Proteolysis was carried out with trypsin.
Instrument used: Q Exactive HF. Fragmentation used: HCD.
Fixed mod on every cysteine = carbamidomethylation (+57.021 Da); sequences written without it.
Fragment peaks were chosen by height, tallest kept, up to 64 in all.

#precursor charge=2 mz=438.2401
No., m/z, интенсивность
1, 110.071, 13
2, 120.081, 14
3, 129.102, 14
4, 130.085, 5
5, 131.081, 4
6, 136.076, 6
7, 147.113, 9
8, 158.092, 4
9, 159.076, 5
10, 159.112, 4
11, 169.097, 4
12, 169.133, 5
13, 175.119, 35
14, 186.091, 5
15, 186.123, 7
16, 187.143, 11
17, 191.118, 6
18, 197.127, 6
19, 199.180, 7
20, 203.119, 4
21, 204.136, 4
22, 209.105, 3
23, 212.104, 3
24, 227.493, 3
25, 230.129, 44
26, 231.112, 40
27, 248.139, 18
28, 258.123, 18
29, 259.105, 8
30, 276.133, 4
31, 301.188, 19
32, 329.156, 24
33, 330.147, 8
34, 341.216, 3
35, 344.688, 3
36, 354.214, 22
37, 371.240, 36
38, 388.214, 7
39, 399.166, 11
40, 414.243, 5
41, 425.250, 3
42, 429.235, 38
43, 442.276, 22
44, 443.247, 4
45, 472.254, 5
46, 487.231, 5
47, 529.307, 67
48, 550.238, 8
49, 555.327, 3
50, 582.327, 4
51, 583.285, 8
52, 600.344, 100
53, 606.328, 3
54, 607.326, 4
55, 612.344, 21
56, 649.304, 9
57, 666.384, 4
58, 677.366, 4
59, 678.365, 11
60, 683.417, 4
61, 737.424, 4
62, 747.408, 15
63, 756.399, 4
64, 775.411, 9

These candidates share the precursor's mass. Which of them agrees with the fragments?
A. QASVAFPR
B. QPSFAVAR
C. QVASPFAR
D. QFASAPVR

Best fit: D

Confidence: 99%
Assigned peaks:
* 120.081 = F immonium
* 131.081 = internal AS-CO
* 158.092 = y1-NH3
* 159.076 = internal AS
* 169.097 = internal AP
* 169.133 = internal PV-CO
* 175.119 = y1
* 197.127 = internal PV
* 248.139 = a2
* 258.123 = b2-H2O
* 259.105 = b2-NH3
* 276.133 = b2
* 329.156 = b3-H2O
* 330.147 = b3-NH3
* 354.214 = y3-NH3
* 371.240 = y3
* 425.250 = y4-NH3
* 429.235 = prec-H2O²⁺
* 442.276 = y4
* 487.231 = b5-H2O
* 529.307 = y5
* 600.344 = y6
* 747.408 = y7